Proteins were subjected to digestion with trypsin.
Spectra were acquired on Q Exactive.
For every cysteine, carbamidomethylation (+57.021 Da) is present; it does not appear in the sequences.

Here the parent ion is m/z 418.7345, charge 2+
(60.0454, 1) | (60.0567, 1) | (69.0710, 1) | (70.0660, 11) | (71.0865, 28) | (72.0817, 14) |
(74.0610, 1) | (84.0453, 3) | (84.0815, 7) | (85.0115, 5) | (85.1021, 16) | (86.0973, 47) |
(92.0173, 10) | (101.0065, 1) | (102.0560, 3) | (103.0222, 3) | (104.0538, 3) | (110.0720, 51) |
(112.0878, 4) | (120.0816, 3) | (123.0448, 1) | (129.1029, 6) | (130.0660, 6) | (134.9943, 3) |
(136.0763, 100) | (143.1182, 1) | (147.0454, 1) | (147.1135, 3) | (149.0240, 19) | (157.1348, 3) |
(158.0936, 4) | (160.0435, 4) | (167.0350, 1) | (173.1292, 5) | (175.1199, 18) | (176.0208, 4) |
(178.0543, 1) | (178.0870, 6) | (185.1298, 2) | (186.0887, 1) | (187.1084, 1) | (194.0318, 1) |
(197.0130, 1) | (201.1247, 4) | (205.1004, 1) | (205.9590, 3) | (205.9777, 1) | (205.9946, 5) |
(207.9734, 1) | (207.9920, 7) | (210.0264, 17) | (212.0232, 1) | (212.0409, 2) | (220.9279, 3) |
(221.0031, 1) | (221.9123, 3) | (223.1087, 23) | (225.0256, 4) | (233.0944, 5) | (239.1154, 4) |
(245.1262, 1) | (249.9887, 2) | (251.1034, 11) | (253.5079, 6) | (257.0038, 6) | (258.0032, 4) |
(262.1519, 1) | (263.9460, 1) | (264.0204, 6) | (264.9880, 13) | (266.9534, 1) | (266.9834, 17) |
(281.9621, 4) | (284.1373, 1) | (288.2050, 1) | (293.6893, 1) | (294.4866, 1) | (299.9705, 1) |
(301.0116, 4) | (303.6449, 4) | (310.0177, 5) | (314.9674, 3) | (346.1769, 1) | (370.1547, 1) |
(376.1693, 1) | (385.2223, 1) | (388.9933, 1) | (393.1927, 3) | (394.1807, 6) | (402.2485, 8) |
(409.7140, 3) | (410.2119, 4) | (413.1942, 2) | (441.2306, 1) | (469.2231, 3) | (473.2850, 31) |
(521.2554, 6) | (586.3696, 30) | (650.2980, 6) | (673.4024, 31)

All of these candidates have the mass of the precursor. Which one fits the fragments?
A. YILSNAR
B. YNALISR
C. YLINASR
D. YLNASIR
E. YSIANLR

Result: E, YSIANLR. b and y ions that find a matching peak: 2 for A, 3 for B, 3 for C, 3 for D and 8 for E.

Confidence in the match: confident
What each peak is: 60.0454 = imm. S; 86.0973 = imm. L/I; 112.0878 = imm. R-17; 136.0763 = imm. Y; 157.1348 = int IA-28; 158.0936 = y1-17; 173.1292 = int SI-28; 175.1199 = y1; 185.1298 = int IA; 186.0887 = int AN; 201.1247 = int SI; 223.1087 = a2; 233.0944 = b2-18; 251.1034 = b2; 288.2050 = y2; 293.6893 = y5^2; 346.1769 = b3-18; 385.2223 = y3-17; 402.2485 = y3; 473.2850 = y4; 586.3696 = y5; 673.4024 = y6